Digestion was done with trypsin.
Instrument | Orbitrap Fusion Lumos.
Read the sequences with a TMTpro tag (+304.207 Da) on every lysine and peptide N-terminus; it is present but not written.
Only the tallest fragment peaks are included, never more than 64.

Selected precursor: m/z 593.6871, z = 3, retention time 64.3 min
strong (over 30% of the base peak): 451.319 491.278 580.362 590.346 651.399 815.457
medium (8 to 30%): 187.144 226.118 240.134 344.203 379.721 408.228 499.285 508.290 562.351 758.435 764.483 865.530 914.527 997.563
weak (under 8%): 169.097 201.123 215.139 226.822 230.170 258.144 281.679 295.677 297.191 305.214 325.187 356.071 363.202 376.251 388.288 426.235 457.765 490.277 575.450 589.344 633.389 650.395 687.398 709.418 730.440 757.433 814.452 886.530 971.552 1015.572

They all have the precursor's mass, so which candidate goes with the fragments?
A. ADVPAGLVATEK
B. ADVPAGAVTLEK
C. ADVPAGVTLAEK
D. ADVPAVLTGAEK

Best fit: C

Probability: 99%
Labelled peaks: 169.097 int. PA, 187.144 int. TL-CO, 201.123 int. VT, 215.139 int. TL, 226.118 int. PAG, 240.134 int. GVT-H2O, 258.144 int. GVT, 281.679 y2-H2O++, 305.214 cleaved tag, 325.187 int. VPAG, 376.251 b1, 426.235 int. PAGVT, 451.319 y1, 491.278 b2, 562.351 a3, 580.362 y2, 590.346 b3, 633.389 y3-H2O, 651.399 y3, 687.398 b4, 730.440 a5, 758.435 b5, 764.483 y4, 815.457 b6, 865.530 y5, 886.530 a7, 914.527 b7, 997.563 b8-H2O, 1015.572 b8